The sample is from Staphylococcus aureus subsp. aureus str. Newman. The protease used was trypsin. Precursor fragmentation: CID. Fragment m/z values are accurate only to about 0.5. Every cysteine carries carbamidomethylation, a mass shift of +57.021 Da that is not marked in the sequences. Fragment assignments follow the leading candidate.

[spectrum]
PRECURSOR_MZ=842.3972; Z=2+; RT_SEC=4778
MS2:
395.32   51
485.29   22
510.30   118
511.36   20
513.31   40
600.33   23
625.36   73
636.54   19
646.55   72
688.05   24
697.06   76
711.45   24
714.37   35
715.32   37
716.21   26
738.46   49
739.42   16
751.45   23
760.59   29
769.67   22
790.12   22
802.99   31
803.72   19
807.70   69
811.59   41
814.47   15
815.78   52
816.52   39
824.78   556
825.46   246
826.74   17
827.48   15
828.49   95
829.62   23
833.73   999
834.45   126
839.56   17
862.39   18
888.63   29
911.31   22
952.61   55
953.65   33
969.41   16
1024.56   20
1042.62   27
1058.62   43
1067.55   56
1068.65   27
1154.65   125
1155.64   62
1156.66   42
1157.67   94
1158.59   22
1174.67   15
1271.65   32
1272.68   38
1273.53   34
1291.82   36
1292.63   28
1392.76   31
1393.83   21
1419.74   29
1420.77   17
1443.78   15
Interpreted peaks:
395.32: y3
510.30: y4
511.36: y4 13C
513.31: b4-NH3
600.33: b5-NH3
625.36: y5
646.55: y11 2+
697.06: y12 2+
714.37: b6-H2O
715.32: b6-NH3
738.46: y6
739.42: y6 13C
827.48: b7-H2O
828.49: b7-NH3
829.62: b7-NH3 13C
833.73: precursor-H2O 2+
952.61: y8
953.65: y8 13C
1042.62: b9-NH3
1067.55: y9
1068.65: y9 13C
1154.65: y10
1155.64: y10 13C
1157.67: b10-NH3
1158.59: b10-NH3 13C
1174.67: b10
1271.65: b11-H2O
1272.68: b11-NH3
1273.53: b11-NH3 13C
1291.82: y11
1292.63: y11 13C
1392.76: y12
1393.83: y12 13C
1419.74: b12-NH3
1420.77: b12-NH3 13C
Interpretation: QYTHSDITLDDFTK 0.99
Molecular formula: C74H110N18O27
Precursor mass error: +0.6 ppm
Matched intensity: 61%
Cleavages seen: 9 of 13
Observed mass: 1682.780 Da